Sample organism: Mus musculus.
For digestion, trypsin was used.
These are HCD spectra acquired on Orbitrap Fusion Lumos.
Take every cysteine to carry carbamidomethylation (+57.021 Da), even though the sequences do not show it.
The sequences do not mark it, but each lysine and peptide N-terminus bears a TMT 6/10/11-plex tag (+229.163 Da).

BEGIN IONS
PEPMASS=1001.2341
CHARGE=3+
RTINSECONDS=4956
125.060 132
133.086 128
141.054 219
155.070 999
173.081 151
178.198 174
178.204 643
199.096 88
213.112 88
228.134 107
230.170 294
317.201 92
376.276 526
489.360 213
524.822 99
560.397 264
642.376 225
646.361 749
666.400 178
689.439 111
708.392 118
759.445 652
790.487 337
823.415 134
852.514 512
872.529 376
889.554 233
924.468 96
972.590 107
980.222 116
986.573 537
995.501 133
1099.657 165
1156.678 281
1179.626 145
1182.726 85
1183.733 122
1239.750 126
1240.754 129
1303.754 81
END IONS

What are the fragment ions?
| m/z | ion |
|---|---|
| 646.361 | b4 |
| 759.445 | b5 |
| 986.573 | b7 |
| 376.276 | y1 |
| 872.529 | b6 |
| 790.487 | y5 |
| 230.170 | whole tag |
| 1156.678 | b9 |
| 560.397 | y3 |
| 889.554 | y6 |
| 489.360 | y2 |
| 1099.657 | b8 |
| 1240.754 | y10-CH4SO 13C |
| 1239.750 | y10-CH4SO |
| 1183.733 | y9-CH4SO 13C |
| 689.439 | y4 |
| 228.134 | internal IN |
| 972.590 | y7-CH4SO |
| 317.201 | b1 |
| 1182.726 | y9-CH4SO |
| 1303.754 | y10 |

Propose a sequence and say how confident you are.
SITDIINIGIGGSDLGPLM[Oxidation]VTEALK
Est. probability: 98%

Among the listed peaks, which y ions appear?
y1, y2, y3, y4, y5, y6 and y10.

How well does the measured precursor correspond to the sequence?
Computed m/z 1001.2347, giving -0.6 ppm error.

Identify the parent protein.
Glucose-6-phosphate isomerase (Gpi, P06745), residues 148 to 172; number of other genes with the same peptide: 1.